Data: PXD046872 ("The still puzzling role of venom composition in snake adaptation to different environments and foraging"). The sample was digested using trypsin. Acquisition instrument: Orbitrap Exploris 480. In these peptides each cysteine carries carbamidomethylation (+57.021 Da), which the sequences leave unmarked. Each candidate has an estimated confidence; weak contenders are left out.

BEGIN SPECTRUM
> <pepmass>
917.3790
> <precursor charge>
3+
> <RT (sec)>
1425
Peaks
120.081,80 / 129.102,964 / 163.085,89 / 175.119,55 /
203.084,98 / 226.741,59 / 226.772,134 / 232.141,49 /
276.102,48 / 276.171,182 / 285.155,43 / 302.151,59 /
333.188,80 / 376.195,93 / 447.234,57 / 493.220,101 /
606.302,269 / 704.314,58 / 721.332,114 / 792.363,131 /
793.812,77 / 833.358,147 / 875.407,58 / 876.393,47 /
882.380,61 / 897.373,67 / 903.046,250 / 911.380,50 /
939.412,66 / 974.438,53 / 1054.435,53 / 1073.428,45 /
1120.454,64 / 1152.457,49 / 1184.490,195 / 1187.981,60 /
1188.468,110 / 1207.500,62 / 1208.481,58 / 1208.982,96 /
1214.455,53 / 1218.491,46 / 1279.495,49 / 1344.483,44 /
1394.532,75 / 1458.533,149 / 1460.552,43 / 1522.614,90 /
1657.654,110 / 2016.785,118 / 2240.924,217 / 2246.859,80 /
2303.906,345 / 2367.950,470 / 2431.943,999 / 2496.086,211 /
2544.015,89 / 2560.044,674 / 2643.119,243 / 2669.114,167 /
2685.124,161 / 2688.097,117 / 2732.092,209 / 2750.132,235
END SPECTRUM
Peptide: [Carbamyl]-FKGAGTECQAAKDECDM[Oxidation]ADLCTGR, probable
PTMs: carbamylation on the N-terminus and oxidation on M17
Monoisotopic mass: 2749.1200 Da
Error: -1.8 ppm
Bond coverage: 21 of 23
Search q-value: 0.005
Neutral mass: 2749.115 Da
Fragment assignments: imm F (120.081); a1 (163.085); y1 (175.119); y2 (232.141); b2-NH3 (302.151); y3 (333.188); b3 (376.195); b4 (447.234); y4 (493.220); y5 (606.302); b13++ (704.314); y6 (721.332); y7 (792.363); y13++ (793.812); y8-CH4SO (875.407); b16-H2O++ (897.373); precursor-H2O+++ (911.380); y8 (939.412); y9 (1054.435); y18++ (1073.428); b20-H2O++ (1120.454); y20++ (1152.457); y21++ (1187.981); y22-H2O++ (1207.500); y10 (1214.455); b23-H2O++ (1279.495); y12-CH4SO (1394.532); y12 (1458.533); y14 (1657.654); y17 (2016.785); b20-NH3 (2240.924); y19 (2246.859); y20 (2303.906); y22-CH4SO (2367.950); y22 (2431.943); y23 (2560.044); precursor (2750.132)